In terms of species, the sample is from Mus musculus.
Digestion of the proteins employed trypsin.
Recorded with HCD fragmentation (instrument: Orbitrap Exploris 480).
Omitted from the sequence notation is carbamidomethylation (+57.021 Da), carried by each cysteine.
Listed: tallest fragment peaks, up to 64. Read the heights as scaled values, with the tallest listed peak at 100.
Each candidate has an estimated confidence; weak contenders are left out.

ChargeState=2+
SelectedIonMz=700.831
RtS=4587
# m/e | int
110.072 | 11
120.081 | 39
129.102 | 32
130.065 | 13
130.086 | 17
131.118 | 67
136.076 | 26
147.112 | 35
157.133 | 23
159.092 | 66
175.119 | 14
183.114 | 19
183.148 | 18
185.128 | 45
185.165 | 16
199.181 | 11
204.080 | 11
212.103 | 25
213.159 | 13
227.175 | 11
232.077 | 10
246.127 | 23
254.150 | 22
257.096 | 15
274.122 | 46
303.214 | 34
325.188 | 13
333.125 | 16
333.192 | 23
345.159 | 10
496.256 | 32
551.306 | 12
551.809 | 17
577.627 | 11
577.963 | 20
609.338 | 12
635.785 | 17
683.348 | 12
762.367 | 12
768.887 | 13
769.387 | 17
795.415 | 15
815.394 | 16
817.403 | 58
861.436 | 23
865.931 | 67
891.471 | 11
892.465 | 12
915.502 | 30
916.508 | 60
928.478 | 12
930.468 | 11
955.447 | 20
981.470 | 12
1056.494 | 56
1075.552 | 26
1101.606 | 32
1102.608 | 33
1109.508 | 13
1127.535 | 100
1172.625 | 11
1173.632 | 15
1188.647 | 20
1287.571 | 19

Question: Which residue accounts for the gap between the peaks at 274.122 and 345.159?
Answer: Observed 71.037, residue mass 71.037, matched to alanine (A).

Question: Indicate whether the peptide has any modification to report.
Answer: The answer is no.

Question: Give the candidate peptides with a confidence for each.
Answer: {"LCATCWLYWK": "very strong, 99%"}

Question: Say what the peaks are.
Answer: 129.102 = y1-H2O, 130.086 = y1-NH3, 136.076 = immonium Y, 147.112 = y1, 159.092 = immonium W, 246.127 = a2, 274.122 = b2, 333.125 = int CAT, 333.192 = y2, 345.159 = b3, 496.256 = y3, 609.338 = y4, 795.415 = y5, 955.447 = y6, 1056.494 = y7, 1127.535 = y8, 1287.571 = y9